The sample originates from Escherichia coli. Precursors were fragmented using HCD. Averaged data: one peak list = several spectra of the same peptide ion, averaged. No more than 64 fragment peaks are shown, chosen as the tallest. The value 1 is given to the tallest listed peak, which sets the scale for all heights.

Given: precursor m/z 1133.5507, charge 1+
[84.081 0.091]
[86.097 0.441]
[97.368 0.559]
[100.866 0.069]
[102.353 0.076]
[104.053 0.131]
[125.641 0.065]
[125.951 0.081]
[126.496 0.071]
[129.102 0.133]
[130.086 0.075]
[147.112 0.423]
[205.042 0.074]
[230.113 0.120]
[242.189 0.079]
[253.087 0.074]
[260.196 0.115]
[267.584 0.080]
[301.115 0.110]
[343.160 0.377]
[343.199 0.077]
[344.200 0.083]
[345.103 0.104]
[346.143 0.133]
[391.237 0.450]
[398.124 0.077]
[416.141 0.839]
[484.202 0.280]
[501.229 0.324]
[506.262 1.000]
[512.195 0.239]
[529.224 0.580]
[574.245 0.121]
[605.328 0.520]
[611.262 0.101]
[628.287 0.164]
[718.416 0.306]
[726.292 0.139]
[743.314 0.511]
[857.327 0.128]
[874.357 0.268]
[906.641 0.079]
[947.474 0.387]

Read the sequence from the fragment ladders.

The precursor ion at m/z 1133.5507 carries charge 1+, so its neutral mass is 1132.543 Da.

For the y series, read from the C-terminus and start from water plus a proton (19.018):
y1 147.112: +128.094 = K
y2 260.196: +113.084 = L/I
y3 391.237: +131.041 = M
y4 506.262: +115.025 = D
y5 605.328: +99.066 = V
y6 718.416: +113.088 = L/I
y8 947.474: +229.058 = a gap that could be D + N
MH+ exceeds the last y ion by 186.08, corresponding to a gap that could be W, or A + D, or E + G

Beginning at a proton (1.007), read the b ions from the N-terminus:
b 301.115: +300.108 = a gap that could be H + Y, or N + W
b 416.141: +115.026 = D
b 529.224: +113.083 = L/I
b 628.287: +99.063 = V
b 743.314: +115.027 = D
b 874.357: +131.043 = M
From the final b ion to the whole peptide (MH+ minus water): 241.18 = a gap that could be K + L/I

The complement of y 947.474 lies 114.03 from b 301.115: N

Result: <186.08>NDLVDMLK, incomplete where a mass is shown. Leu and Ile weigh the same, so both are written L.

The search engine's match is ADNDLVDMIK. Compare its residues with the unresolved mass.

186.08: AD, 186.064 by calculation
Total: 1132.543 Da calculated, 1132.543 Da from the precursor.

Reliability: firm
Ion assignments:
84.081  imm. K-NH3
86.097  imm. L/I
104.053  imm. M
129.102  y1-H2O
147.112  y1
242.189  y2-H2O
260.196  y2
301.115  b3
343.160  int. NDL
345.103  int. DND
346.143  int. VDM
391.237  y3
416.141  b4
501.229  a5
506.262  y4
512.195  b5-NH3
529.224  b5
605.328  y5
611.262  b6-NH3
628.287  b6
718.416  y6
726.292  b7-NH3
743.314  b7
857.327  b8-NH3
874.357  b8
947.474  y8